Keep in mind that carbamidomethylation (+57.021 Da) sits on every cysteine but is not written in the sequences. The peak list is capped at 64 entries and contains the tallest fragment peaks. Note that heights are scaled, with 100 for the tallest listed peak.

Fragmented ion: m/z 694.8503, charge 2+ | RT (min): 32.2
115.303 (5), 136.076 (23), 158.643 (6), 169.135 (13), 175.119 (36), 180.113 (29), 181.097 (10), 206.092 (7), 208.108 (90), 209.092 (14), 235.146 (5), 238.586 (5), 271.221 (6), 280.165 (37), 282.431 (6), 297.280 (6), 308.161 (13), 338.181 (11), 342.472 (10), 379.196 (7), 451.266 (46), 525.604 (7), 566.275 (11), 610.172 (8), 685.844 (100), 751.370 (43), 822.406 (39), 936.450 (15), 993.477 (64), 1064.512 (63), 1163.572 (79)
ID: QPVAGNAANDLYR
Confidence: very strong, 99%
Could also be: none close
Modified residues: none; Molecular formula: C59H93N19O20; Calculated monoisotopic mass: 1387.6844 Da; Mass error: +1.2 ppm; Intensity explained: 79%; Backbone bonds with an ion: 9 of 12; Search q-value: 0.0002; Protein match: Membrane protein insertase YidC (yidC, S6A9A8); Protein positions: 305-317; Stretches of unproven order: Q1-P2, A8-D10
Assigned peaks:
175.119,y1
338.181,y2
451.266,y3
751.370,y6
822.406,y7
936.450,y8
993.477,y9
1064.512,y10
1163.572,y11
208.108,b2-H2O
209.092,b2-NH3
308.161,b3-NH3
379.196,b4-NH3
685.844,precursor-H2O²⁺
136.076,imm(Y)

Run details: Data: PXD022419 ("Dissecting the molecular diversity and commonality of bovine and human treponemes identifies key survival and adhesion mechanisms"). Sample details: organism: Treponema pedis; material: cell pellet. Cleaved with trypsin. Mass spectrometer: Q Exactive.